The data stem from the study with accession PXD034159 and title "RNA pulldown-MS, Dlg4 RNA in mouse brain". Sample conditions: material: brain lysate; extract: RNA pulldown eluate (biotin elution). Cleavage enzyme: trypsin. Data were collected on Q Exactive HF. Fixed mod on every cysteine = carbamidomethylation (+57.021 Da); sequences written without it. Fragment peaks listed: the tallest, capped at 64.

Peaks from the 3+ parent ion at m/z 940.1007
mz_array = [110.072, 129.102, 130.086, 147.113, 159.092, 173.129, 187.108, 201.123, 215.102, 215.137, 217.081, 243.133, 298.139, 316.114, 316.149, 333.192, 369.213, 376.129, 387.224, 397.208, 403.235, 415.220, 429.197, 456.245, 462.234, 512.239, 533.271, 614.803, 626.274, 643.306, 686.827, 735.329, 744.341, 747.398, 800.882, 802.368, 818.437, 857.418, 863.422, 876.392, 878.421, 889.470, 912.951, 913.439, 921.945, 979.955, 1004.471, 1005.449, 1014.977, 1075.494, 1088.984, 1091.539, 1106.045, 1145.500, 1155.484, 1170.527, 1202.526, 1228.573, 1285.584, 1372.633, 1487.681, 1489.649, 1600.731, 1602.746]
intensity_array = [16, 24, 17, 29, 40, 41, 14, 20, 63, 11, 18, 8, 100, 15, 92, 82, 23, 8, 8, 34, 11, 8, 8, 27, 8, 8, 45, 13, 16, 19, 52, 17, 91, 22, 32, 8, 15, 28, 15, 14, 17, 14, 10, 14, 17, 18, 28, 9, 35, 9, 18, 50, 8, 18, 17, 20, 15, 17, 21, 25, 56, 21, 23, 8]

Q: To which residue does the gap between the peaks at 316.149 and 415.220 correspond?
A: Gap of 99.071 observed, consistent with residue mass 99.068 for valine (V).

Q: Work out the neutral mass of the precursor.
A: The calculation (m/z − 1.00728) × 3 returns 2817.280 Da.

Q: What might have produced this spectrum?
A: VDTVNNM(+15.99)ADELIN(+0.98)SGHSDAATIAEWK (99%)

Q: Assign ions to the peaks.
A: y(1) = 147.113, y(2) = 333.192, y(3) = 462.234, y(4) = 533.271, y(6) = 747.398, y(7) = 818.437, y(8) = 889.470, y(10) = 1091.539, y(11) = 1228.573, y(11)++ = 614.803, y(13) = 1372.633, y(13)++ = 686.827, y(14) = 1487.681, y(14)++ = 744.341, y(15) = 1600.731, y(15)++ = 800.882, y(16)++ = 857.418, y(17)++ = 921.945, y(19)++ = 1014.977, y(21)++ = 1145.500, y(22)++ = 1202.526, b(2) = 215.102, b(3) = 316.149, b(4) = 415.220, b(6) = 643.306, y(1)-H2O = 129.102, y(1)-NH3 = 130.086, y(14)-H2O++ = 735.329, y(17)-H2O++ = 912.951, y(17)-NH3++ = 913.439, b(3)-H2O = 298.139, b(4)-H2O = 397.208, b(5)-NH3 = 512.239, b(6)-NH3 = 626.274, b(23)-NH3++ = 1170.527, a(2) = 187.108, a(4) = 387.224, internal-TV-CO = 173.129, internal-TV = 201.123, internal-TI = 215.137, internal-DT = 217.081, internal-EL = 243.133, internal-ADE = 316.114, internal-NNM(+15.99) = 376.129, internal-ADEL = 429.197, immonium H = 110.072, immonium W = 159.092

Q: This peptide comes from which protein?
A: Spectrin beta chain, non-erythrocytic 1 (Sptbn1, Q62261), residues 1755 to 1780.

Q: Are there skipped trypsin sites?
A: The peptide contains none.